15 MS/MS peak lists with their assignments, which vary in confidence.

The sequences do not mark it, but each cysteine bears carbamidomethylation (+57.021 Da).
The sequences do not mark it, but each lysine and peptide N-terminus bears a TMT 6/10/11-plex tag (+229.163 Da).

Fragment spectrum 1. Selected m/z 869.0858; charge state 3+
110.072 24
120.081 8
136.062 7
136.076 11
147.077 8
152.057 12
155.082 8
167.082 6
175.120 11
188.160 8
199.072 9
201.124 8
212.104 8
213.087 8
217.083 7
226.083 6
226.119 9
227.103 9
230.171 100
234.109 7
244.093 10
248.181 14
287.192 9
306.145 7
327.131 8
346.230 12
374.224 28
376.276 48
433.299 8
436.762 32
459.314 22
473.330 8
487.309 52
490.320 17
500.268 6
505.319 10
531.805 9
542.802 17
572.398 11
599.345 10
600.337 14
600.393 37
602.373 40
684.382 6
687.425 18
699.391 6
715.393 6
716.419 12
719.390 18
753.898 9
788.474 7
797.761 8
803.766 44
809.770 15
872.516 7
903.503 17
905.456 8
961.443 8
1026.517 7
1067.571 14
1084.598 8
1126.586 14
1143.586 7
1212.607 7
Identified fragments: 230.171 cleaved tag, 487.309 b3, 376.276 y1, 602.373 y3, 600.393 b4, 436.762 y5++, 374.224 b2, 459.314 a3, 687.425 b5, 719.390 y11-H3PO4++, 542.802 y7++, 903.503 b7, 1067.571 y7-NH3, 716.419 y4, 346.230 a2, 572.398 a4, 599.345 y8++, 505.319 y2, 199.072 internal TD-H2O, 287.192 b1, 227.103 internal PE, 1084.598 y7, 213.087 internal PD, 201.124 internal SL, 212.104 internal NP, 1143.586 b10-H3PO4, 872.516 y5, 788.474 b6, 217.083 internal TD, 699.391 y4-NH3
Best match: GSLISTDS[Phospho]GNS[Phospho]LPDRNPEK
Assignment confidence: 0.99
Theoretical neutral mass: 2604.2239 Da; Precursor mass error: +4.5 ppm; Intensity explained: 62%; Neutral mass: 2604.236 Da; Residues the ladder does not order: S8-S11, P13-D14

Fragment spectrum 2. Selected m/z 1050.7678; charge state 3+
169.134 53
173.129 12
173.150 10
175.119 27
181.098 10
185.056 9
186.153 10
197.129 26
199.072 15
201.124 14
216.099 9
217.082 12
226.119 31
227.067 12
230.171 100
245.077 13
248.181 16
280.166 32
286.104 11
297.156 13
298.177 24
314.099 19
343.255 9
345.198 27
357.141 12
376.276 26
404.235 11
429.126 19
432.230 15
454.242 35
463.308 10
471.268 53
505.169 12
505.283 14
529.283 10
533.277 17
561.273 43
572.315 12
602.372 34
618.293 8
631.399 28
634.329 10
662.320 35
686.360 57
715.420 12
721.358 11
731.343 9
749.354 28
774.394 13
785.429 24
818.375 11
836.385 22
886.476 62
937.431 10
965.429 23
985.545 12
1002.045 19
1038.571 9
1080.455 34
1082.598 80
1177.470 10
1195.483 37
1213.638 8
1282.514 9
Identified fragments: 230.171 cleaved tag, 1082.598 y10, 886.476 y8, 686.360 y6, 471.268 y4, 169.134 internal PV-CO, 561.273 b3, 1195.483 b9, 662.320 b4, 454.242 y4-NH3, 1080.455 b8, 280.166 internal PVT-H2O, 226.119 internal PQ, 749.354 b5, 175.119 y1, 345.198 b1, 197.129 internal PV, 785.429 y7, 298.177 internal PVT, 965.429 b7, 836.385 b6, 533.277 a3, 199.072 internal SE-H2O, 432.230 b2, 201.124 internal VT, 297.156 internal PQA, 245.077 internal ED, 572.315 y5, 985.545 y9, 505.169 internal EDEM, 173.129 internal VT-CO, 217.082 internal SE, 227.067 internal ED-H2O, 818.375 b6-H2O, 721.358 a5, 404.235 a2, 937.431 a7, 1177.470 b9-H2O, 634.329 a4, 1282.514 b10, 731.343 b5-H2O, 216.099 internal NT, 1213.638 y11
Best match: DSETSSEDDSDS[Phospho]EDEMPVTVNTPQAR
Assignment confidence: 0.90
Also possible: DSETSSEDDS[Phospho]DSEDEMPVTVNTPQAR (confidence 0.05)
Theoretical neutral mass: 3149.2707 Da; Precursor mass error: +3.5 ppm; Intensity explained: 78%; Neutral mass: 3149.282 Da; Residues the ladder does not order: D11-E15, P23-A25

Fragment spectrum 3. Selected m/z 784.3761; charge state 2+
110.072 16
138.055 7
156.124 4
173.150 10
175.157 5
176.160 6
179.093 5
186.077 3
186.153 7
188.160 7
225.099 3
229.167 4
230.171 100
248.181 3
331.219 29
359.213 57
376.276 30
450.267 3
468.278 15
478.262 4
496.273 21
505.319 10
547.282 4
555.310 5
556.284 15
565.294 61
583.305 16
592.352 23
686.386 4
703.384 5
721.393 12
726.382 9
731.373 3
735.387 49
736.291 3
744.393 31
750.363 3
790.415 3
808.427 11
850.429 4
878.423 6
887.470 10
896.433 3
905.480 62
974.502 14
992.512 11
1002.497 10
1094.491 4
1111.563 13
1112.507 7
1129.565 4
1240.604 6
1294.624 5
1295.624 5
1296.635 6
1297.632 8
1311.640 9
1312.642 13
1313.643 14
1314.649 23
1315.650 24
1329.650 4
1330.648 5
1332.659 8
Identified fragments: 230.171 cleaved tag, 905.480 y6, 565.294 b3-H3PO4, 359.213 b1, 735.387 parent-H3PO4++, 376.276 y1, 331.219 a1, 592.352 y3, 496.273 b2, 110.072 H immonium, 468.278 a2, 556.284 y8-H3PO4++, 974.502 y7-H3PO4, 1111.563 y8-H3PO4, 721.393 y4, 808.427 y5, 505.319 y2, 887.470 y6-H2O, 878.423 b6-H3PO4, 703.384 y4-H2O, 1094.491 b8-H3PO4, 478.262 b2-H2O, 790.415 y5-H2O
Best match: EHS[Phospho]PSESEK
Assignment confidence: 0.98
Theoretical neutral mass: 1566.7333 Da; Precursor mass error: +2.8 ppm; Intensity explained: 64%; Neutral mass: 1566.738 Da; Residues the ladder does not order: none

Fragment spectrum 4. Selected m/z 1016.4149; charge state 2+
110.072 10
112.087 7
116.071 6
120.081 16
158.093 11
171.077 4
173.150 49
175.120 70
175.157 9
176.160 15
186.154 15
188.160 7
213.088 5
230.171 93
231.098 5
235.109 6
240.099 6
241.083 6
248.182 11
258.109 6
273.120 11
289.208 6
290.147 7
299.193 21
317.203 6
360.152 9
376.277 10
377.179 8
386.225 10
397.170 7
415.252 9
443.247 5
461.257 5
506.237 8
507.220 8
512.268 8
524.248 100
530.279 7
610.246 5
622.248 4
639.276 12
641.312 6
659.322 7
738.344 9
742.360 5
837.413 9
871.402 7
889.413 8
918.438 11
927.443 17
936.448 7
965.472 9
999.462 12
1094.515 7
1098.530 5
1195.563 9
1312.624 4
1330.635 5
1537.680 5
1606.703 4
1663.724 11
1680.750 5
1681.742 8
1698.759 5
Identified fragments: 524.248 y4, 230.171 cleaved tag, 175.120 y1, 120.081 F immonium, 639.276 y5, 158.093 y1-NH3, 273.120 y2-NH3, 386.225 b2-H3PO4, 360.152 y3-NH3, 738.344 y6, 965.472 y8, 837.413 y7, 507.220 y4-NH3, 506.237 y4-H2O, 377.179 y3, 397.170 b1, 112.087 R-NH3 immonium, 1094.515 y9, 530.279 b4-H3PO4, 659.322 b5-H3PO4, 290.147 y2, 235.109 internal FS, 258.109 internal EQ, 240.099 internal EQ-H2O, 443.247 b3-H3PO4, 610.246 b4-H2O, 1537.680 y14-H3PO4, 622.248 y5-NH3
Best match: S[Phospho]SGSET[Phospho]EQVVDFSDR
Assignment confidence: 0.60
Also possible: S[Phospho]SGS[Phospho]ETEQVVDFSDR (confidence 0.25); SS[Phospho]GSET[Phospho]EQVVDFSDR (confidence 0.05)
Neutral mass: 2030.815 Da

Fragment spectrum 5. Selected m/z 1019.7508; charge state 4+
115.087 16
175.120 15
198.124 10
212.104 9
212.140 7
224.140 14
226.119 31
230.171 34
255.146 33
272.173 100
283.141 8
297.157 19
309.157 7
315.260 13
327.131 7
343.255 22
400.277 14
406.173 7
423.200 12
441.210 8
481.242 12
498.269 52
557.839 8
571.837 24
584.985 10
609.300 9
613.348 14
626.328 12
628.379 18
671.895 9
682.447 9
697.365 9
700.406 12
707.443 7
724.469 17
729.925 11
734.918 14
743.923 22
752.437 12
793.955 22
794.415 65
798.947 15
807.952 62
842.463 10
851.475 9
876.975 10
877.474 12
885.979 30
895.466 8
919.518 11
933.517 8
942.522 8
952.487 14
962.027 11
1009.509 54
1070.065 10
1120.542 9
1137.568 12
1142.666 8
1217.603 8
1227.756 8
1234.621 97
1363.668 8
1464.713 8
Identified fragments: 272.173 y2, 1234.621 y12, 794.415 y7, 1009.509 y10, 498.269 y4, 230.171 cleaved tag, 255.146 y2-NH3, 226.119 internal PQ, 885.979 b16-H3PO4++, 571.837 b9++, 343.255 b1, 297.157 internal PAQ, 628.379 b10++, 724.469 b5, 798.947 b14-H3PO4++, 175.120 y1, 734.918 b13-H3PO4++, 400.277 b2, 952.487 y9, 315.260 a1, 626.328 y5, 481.242 y4-NH3, 1137.568 y11, 700.406 b12++, 198.124 internal PQ-CO, 842.463 b15-H3PO4++, 609.300 y5-NH3, 697.365 y6, 671.895 b11++, 1120.542 y11-NH3, 1464.713 y14, 1142.666 b9, 1363.668 y13, 283.141 internal PQG, 441.210 internal PQGGT, 895.466 y8, 1217.603 y12-NH3, 942.522 b17-H3PO4++, 707.443 b5-NH3
Best match: LGPARPPSHLSGS[Phospho]QSSLGSEAGTGATEPQGGTPAQPEPR
Assignment confidence: 0.40
Also possible: LGPARPPSHLSGSQS[Phospho]SLGSEAGTGATEPQGGTPAQPEPR (confidence 0.25); LGPARPPSHLSGSQSS[Phospho]LGSEAGTGATEPQGGTPAQPEPR (confidence 0.25)
Neutral mass: 4074.974 Da

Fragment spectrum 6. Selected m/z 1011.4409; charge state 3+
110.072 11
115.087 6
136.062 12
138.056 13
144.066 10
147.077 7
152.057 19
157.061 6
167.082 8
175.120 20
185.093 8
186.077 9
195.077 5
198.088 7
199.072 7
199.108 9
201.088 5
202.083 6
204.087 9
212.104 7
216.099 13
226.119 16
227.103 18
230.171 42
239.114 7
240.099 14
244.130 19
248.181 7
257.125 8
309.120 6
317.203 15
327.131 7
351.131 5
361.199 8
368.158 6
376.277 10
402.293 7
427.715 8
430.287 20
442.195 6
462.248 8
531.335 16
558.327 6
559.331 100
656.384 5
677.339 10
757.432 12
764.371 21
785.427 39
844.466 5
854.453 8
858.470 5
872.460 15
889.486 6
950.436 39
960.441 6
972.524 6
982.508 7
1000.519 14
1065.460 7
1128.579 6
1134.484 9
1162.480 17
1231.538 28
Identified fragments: 559.331 b3, 230.171 cleaved tag, 785.427 b5, 950.436 y8, 1231.538 y11-H3PO4, 764.371 y6, 175.120 y1, 430.287 b2, 227.103 internal EP, 531.335 a3, 317.203 b1, 872.460 b6, 1000.519 b7, 216.099 internal SQ, 757.432 a5, 677.339 y5, 1134.484 y10-H3PO4, 199.108 internal EP-CO, 167.082 internal SP-H2O, 185.093 internal SP, 257.125 internal QQ, 854.453 b6-H2O, 462.248 y3, 361.199 y2, 198.088 internal SQ-H2O, 1065.460 y9, 402.293 a2, 982.508 b7-H2O, 1128.579 b8, 202.083 internal NS, 972.524 a7, 442.195 internal PESQ, 844.466 a6, 201.088 internal AE, 656.384 b4
Best match: SLEPESQQSSAENSPS[Phospho]DGESSQTWR
Assignment confidence: 0.80
Also possible: SLEPESQQSSAENS[Phospho]PSDGESSQTWR (confidence 0.10)
Neutral mass: 3031.301 Da

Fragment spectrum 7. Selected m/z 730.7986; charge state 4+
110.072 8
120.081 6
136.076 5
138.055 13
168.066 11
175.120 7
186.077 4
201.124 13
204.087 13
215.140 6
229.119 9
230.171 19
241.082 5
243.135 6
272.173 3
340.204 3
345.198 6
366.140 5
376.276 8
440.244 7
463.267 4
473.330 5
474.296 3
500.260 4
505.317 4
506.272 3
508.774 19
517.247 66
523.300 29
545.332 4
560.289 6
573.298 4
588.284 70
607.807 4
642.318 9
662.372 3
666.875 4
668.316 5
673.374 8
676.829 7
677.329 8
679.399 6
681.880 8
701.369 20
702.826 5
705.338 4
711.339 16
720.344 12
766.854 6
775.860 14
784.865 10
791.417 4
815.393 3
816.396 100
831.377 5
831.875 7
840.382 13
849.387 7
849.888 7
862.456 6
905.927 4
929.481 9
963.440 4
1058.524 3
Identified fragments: 816.396 b6, 588.284 b4, 517.247 b3, 523.300 y5, 701.369 b5, 230.171 cleaved tag, 508.774 y9++, 201.124 internal LD-CO, 229.119 internal LD, 929.481 b7, 110.072 H immonium, 673.374 a5, 440.244 y8++, 175.120 y1, 560.289 a4, 862.456 y8-NH3, 679.399 y6, 345.198 b1, 215.140 internal LE-CO, 243.135 internal LE, 607.807 y11-H3PO4++, 791.417 y7-NH3, 500.260 y9-NH3++, 573.298 y10++, 506.272 y5-NH3, 662.372 y6-NH3, 1058.524 b8, 272.173 y2, 340.204 y6++
Best match: DGDALDLEES[Phospho]SS[Phospho]S[Phospho]EHAERPPGPR
Assignment confidence: 0.40
Also possible: DGDALDLEESS[Phospho]S[Phospho]S[Phospho]EHAERPPGPR (confidence 0.30); DGDALDLEES[Phospho]S[Phospho]SS[Phospho]EHAERPPGPR (confidence 0.25)
Neutral mass: 2919.165 Da

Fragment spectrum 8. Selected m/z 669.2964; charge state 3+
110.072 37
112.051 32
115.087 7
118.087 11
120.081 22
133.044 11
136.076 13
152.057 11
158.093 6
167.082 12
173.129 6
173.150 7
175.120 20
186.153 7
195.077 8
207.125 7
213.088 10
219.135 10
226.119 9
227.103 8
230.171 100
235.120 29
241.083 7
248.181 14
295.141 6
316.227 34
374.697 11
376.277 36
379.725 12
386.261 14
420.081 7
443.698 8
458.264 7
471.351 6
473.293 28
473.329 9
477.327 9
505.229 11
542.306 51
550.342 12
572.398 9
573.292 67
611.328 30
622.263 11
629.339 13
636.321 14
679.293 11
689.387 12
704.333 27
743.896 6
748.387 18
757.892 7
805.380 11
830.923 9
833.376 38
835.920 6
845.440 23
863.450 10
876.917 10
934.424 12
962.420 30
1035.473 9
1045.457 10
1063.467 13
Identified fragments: 230.171 cleaved tag, 573.292 b3, 542.306 y5, 833.376 b5, 110.072 H immonium, 962.420 b6, 611.328 y6-H3PO4, 704.333 b4, 845.440 y8-H3PO4, 175.120 y1, 748.387 y7-H3PO4, 1063.467 b7, 934.424 a6, 374.697 y7-H3PO4++, 805.380 a5, 1045.457 b7-H2O, 1035.473 a7, 458.264 b2, 158.093 y1-NH3
Best match: PMDMEETPHS[Phospho]PQAAR
Assignment confidence: 0.98
Theoretical neutral mass: 2004.8638 Da; Precursor mass error: +1.8 ppm; Intensity explained: 49%; Neutral mass: 2004.867 Da; Residues the ladder does not order: P1-M2, P8-S10, P11-A14

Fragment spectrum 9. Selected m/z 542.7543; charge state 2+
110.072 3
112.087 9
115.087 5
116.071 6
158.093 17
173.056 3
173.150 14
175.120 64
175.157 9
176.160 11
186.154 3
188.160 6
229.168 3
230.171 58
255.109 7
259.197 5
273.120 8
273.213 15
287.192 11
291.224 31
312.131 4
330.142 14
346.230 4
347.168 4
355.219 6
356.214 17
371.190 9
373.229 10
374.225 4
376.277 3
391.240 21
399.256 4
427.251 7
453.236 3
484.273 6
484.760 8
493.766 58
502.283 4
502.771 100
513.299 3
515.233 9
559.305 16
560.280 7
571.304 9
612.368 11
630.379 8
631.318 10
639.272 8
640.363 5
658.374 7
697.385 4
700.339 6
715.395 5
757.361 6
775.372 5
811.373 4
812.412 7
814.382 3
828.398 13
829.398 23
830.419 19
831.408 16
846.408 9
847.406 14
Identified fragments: 175.120 y1, 493.766 parent-H3PO4++, 230.171 cleaved tag, 356.214 b2-H3PO4, 158.093 y1-NH3, 330.142 y3-NH3, 287.192 b1, 631.318 y7, 112.087 R-NH3 immonium, 639.272 b5, 273.120 y2-NH3, 812.412 b8-H3PO4, 560.280 y6, 427.251 b3-H3PO4, 700.339 y8-H3PO4, 484.273 b4-H3PO4, 640.363 b6-H3PO4, 259.197 a1, 347.168 y3, 697.385 b7-H3PO4
Best match: GS[Phospho]AGGVGDR
Assignment confidence: 0.99
Theoretical neutral mass: 1083.4913 Da; Precursor mass error: +2.5 ppm; Intensity explained: 41%; Neutral mass: 1083.494 Da; Residues the ladder does not order: G7-D8

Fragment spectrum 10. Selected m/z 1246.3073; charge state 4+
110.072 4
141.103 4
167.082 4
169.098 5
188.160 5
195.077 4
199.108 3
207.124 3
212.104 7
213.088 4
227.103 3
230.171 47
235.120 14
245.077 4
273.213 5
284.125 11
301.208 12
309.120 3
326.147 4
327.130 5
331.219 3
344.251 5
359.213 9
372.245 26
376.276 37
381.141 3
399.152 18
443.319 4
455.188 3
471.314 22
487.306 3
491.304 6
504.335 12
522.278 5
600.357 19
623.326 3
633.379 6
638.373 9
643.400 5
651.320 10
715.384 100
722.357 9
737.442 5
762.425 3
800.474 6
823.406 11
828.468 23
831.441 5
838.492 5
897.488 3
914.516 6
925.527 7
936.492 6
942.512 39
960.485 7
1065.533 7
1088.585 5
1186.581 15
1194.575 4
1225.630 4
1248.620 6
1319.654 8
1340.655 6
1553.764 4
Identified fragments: nothing assigned
Best match: no peptide assigned
Neutral mass: 4981.200 Da

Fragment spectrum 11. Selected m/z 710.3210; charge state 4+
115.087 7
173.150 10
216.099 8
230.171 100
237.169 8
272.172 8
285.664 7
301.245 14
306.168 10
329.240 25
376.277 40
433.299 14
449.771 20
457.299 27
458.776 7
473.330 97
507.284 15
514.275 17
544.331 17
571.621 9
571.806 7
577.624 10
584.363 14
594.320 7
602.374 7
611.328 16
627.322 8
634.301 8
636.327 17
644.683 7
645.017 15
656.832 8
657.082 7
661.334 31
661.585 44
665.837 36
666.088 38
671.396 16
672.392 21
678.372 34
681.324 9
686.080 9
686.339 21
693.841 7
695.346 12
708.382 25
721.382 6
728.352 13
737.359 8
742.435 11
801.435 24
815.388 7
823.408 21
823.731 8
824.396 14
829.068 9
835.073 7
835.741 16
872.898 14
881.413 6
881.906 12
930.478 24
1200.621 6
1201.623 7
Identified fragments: 230.171 cleaved tag, 473.330 y2, 376.277 y1, 457.299 b2, 329.240 b1, 801.435 b5, 930.478 b6, 686.339 b10-H3PO4++, 672.392 b4, 449.771 y6-H3PO4++, 544.331 b3, 636.327 y9-H3PO4++, 671.396 y4-H3PO4, 507.284 y7-H3PO4++, 584.363 y3-H2O, 301.245 a1, 872.898 b13-H3PO4++, 742.435 y5-H3PO4, 237.169 y2++, 216.099 internal QS, 594.320 b8++, 602.374 y3, 815.388 b12-H3PO4++, 693.841 y10-H3PO4++, 571.806 y8-H3PO4++
Best match: VQSQEETRS[Phospho]DEEDRAS[Phospho]EPK
Assignment confidence: 0.75
Also possible: VQSQEET[Phospho]RSDEEDRAS[Phospho]EPK (confidence 0.25)
Neutral mass: 2837.255 Da

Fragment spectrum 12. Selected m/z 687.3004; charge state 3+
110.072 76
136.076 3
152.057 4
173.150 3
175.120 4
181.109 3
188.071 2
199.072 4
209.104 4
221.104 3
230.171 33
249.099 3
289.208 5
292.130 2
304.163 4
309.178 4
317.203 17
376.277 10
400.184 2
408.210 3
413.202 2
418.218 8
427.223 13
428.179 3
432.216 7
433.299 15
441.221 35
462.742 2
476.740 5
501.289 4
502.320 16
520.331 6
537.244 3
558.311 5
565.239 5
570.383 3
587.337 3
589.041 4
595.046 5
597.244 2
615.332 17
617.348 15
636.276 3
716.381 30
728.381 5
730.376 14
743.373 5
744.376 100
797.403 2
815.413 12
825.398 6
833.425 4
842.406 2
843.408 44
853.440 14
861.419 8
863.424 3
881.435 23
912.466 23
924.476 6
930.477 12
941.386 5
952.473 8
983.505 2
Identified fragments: 744.376 b6, 110.072 H immonium, 441.221 b7++, 230.171 cleaved tag, 716.381 a6, 881.435 b7, 615.332 b5, 317.203 b1, 502.320 y3-H3PO4, 433.299 y2, 617.348 y4-H3PO4, 853.440 a7, 376.277 y1, 952.473 b8, 432.216 b7-H2O++, 924.476 a8, 476.740 b8++, 558.311 b4, 289.208 a1, 565.239 internal PSGGEH, 209.104 internal HA, 309.178 y4-H3PO4++, 501.289 b3, 428.179 internal PSGGE, 181.109 internal HA-CO, 863.424 b7-H2O, 587.337 a5
Best match: SPSGGEHAPS[Phospho]EDS[Phospho]GK
Assignment confidence: 0.99
Theoretical neutral mass: 2058.8702 Da; Precursor mass error: +4.4 ppm; Intensity explained: 66%; Neutral mass: 2058.879 Da; Residues the ladder does not order: P2-S3, P9-S13

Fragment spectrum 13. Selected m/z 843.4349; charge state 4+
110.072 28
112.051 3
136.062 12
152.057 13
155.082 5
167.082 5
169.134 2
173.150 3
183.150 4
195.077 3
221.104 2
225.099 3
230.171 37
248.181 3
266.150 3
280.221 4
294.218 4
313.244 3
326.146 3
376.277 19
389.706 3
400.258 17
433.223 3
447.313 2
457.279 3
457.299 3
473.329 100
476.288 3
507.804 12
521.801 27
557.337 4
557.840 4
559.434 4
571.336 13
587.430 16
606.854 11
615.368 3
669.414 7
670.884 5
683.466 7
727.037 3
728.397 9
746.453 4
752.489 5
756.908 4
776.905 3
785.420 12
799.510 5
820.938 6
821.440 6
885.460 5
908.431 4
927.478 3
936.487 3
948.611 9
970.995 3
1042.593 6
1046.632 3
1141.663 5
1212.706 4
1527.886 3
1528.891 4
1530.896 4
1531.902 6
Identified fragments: nothing assigned
Best match: none found
Neutral mass: 3369.710 Da

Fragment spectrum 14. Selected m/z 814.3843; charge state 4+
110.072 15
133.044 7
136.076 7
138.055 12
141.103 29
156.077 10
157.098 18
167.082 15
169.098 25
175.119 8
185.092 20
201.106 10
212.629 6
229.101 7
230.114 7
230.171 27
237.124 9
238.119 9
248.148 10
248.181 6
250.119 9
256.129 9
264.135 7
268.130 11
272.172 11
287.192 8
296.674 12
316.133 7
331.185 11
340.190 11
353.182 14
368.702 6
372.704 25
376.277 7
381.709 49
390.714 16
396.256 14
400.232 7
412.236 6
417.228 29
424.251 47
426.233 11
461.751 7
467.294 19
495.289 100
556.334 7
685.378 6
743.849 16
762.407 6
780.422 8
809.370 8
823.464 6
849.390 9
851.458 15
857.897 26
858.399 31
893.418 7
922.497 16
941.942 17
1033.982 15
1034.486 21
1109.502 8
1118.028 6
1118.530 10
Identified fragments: 495.289 b3, 381.709 b6-H2O++, 424.251 b2, 858.399 y15-H3PO4++ isotope, 417.228 b7-H2O++, 141.103 internal AP-CO, 230.171 cleaved tag, 857.897 y15-H3PO4++, 169.098 internal AP, 1034.486 y19-H3PO4++ isotope, 185.092 internal PS, 467.294 a3, 157.098 internal PS-CO, 941.942 y17-H3PO4++, 743.849 y13-H3PO4++, 390.714 b6++, 922.497 b8, 851.458 b7, 110.072 H immonium, 167.082 internal PS-H2O, 1033.982 y19-H3PO4++, 396.256 a2, 353.182 internal PAPS, 296.674 b4++, 272.172 y2, 426.233 b7++, 340.190 b5++, 331.185 b5-H2O++, 1118.530 y21-H3PO4++ isotope, 248.148 b3++, 201.106 internal PM-CO, 256.129 internal APS, 238.119 internal APS-H2O, 809.370 y14-H3PO4++, 780.422 b6, 175.119 y1, 287.192 b1, 316.133 internal PMS, 229.101 internal PM, 893.418 y16-H3PO4++, 400.232 y3, 461.751 b8++, 556.334 y4, 212.629 b2++, 823.464 a7, 762.407 b6-H2O, 685.378 y5, 1118.028 y21-H3PO4++
Best match: GHAPSTAAPAPSPAPMSSSVQS[Phospho]DEERQPR
Assignment confidence: 0.30
Also possible: GHAPSTAAPAPSPAPMS[Phospho]SSVQSDEERQPR (confidence 0.25); GHAPSTAAPAPSPAPMSS[Phospho]SVQSDEERQPR (confidence 0.25); GHAPSTAAPAPSPAPMSSS[Phospho]VQSDEERQPR (confidence 0.20)
Neutral mass: 3253.508 Da

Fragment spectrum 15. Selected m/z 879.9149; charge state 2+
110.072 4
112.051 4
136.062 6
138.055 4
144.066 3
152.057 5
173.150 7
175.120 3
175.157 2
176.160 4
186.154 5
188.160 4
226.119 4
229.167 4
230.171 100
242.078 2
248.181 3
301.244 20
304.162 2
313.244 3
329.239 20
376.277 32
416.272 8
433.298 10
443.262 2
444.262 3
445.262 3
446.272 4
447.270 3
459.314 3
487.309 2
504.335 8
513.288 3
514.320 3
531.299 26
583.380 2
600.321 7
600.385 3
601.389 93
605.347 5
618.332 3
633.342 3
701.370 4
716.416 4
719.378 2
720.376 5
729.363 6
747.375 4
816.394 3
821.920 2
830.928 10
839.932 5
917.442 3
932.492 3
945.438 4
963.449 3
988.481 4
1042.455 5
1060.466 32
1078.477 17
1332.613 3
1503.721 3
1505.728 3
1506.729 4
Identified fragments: 230.171 cleaved tag, 601.389 y3, 1060.466 b8-H3PO4, 376.277 y1, 531.299 b3, 329.239 b1, 301.244 a1, 830.928 parent-H3PO4++, 504.335 y2, 416.272 b2, 600.321 b4-H2O, 729.363 b5-H2O, 226.119 internal PQ, 747.375 b5, 945.438 b7-H3PO4, 716.416 y4, 1332.613 y10-H3PO4, 816.394 b6-H3PO4, 618.332 b4, 513.288 b3-H2O, 583.380 y3-H2O, 487.309 y2-NH3, 719.378 a5
Best match: VSDSES[Phospho]EDPQK
Assignment confidence: 0.80
Also possible: VSDS[Phospho]ESEDPQK (confidence 0.20)
Neutral mass: 1757.815 Da

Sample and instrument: The sample was taken from Mus musculus.